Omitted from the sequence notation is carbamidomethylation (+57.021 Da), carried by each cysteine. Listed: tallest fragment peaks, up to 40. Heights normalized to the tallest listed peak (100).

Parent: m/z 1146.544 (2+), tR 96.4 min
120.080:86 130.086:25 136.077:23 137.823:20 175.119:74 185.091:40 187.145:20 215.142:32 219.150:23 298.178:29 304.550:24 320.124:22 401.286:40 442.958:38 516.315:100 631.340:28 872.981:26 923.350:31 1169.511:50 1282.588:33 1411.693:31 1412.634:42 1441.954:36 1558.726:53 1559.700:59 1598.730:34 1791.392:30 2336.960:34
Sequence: TTIGDFVFEIYEMDDDLIR - good
PTMs: none
Calculated mass: 2291.0668 Da
Matched intensity: 53%
Protein: Transporter (FUT82_04500, A0A0B7GXT0)
Residues: 193-211
Order taken from the database: T1-V7, F8-E9, Y11-D14
Assigned peaks: 120.080 (Imm-F); 136.077 (Imm-Y); 175.119 (y1); 185.091 (b2-H2O); 298.178 (b3-H2O); 320.124 (int GDF); 401.286 (y3); 516.315 (y4); 631.340 (y5); 1169.511 (y9); 1282.588 (y10); 1558.726 (y12)

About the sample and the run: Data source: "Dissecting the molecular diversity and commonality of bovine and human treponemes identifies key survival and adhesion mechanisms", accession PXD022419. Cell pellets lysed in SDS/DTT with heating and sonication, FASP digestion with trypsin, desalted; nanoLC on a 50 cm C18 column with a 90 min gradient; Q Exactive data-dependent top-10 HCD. The proteins had been digested by trypsin. The experiment used Q Exactive as its mass spectrometer.